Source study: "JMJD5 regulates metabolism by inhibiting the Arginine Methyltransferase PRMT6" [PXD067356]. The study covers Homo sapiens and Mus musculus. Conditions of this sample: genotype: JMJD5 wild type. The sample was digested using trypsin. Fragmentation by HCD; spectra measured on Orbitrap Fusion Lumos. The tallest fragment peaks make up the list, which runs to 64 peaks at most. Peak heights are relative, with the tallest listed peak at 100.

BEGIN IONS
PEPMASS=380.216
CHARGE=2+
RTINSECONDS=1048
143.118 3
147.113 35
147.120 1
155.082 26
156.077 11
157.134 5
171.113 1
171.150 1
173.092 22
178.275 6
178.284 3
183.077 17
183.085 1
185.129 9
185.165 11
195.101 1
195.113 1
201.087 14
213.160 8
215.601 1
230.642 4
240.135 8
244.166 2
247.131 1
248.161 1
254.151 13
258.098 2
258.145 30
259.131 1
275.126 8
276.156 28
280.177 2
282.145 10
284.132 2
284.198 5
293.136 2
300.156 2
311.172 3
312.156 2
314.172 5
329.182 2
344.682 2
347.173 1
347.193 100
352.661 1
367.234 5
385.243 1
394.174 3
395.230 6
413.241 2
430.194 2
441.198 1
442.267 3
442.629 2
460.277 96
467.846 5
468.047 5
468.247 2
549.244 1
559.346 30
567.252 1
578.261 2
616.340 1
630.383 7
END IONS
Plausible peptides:
- EAVLAEK, probability 0.99
PTMs: none; Chemical formula: C33H58N8O12; Calculated monoisotopic mass: 758.4174 Da; Share of listed intensity explained: 78%; Source protein: Pre-rRNA-processing protein TSR1 homolog (TSR1, Q2NL82); Organism: Homo sapiens; Order taken from the database: none
Fragment ions: 143.118 AV-CO internal | 147.113 y(1) | 157.134 LA-CO internal | 171.113 AV internal | 173.092 a(2) | 183.077 b(2)-H2O | 185.129 LA internal | 185.165 VL-CO internal | 201.087 b(2) | 213.160 VL internal | 230.642 y(4)^2 | 258.145 y(2)-H2O | 259.131 y(2)-NH3 | 276.156 y(2) | 280.177 y(5)^2 | 282.145 b(3)-H2O | 284.198 AVL internal | 300.156 b(3) | 314.172 LAE internal | 329.182 y(3)-H2O | 347.193 y(3) | 385.243 a(4) | 395.230 b(4)-H2O | 413.241 b(4) | 442.267 y(4)-H2O | 460.277 y(4) | 559.346 y(5) | 630.383 y(6)